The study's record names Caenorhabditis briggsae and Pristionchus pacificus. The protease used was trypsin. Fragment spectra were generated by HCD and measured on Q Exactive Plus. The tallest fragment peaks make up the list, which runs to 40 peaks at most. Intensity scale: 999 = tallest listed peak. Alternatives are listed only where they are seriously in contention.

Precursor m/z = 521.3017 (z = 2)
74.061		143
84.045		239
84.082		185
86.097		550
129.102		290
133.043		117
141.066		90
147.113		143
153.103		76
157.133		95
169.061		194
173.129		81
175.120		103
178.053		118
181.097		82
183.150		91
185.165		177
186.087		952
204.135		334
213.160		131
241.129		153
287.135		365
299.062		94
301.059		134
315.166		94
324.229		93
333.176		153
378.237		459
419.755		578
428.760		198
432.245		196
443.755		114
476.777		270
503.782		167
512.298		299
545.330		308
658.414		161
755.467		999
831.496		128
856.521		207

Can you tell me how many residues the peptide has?
10 residues.

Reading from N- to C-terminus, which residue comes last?
Lysine, symbol K.

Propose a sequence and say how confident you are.
ANTPILVEGK
P(correct): 0.99

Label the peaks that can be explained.
74.061 immonium T
84.045 immonium E-H2O
84.082 immonium K-NH3
86.097 immonium L/I
129.102 y1-H2O
147.113 y1
169.061 b2-NH3
185.165 internal LV-CO
186.087 b2
204.135 y2
213.160 internal LV
287.135 b3
315.166 y3-H2O
324.229 internal PIL
333.176 y3
378.237 y7^2
419.755 y8-H2O^2
428.760 y8^2
432.245 y4
476.777 y9-H2O^2
512.298 parent-H2O^2
545.330 y5
658.414 y6
755.467 y7
856.521 y8

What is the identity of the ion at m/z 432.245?
Peak at m/z 432.245, assigned y4: the last 4 residues (VEGK), charge 1+.

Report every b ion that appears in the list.
b2 and b3.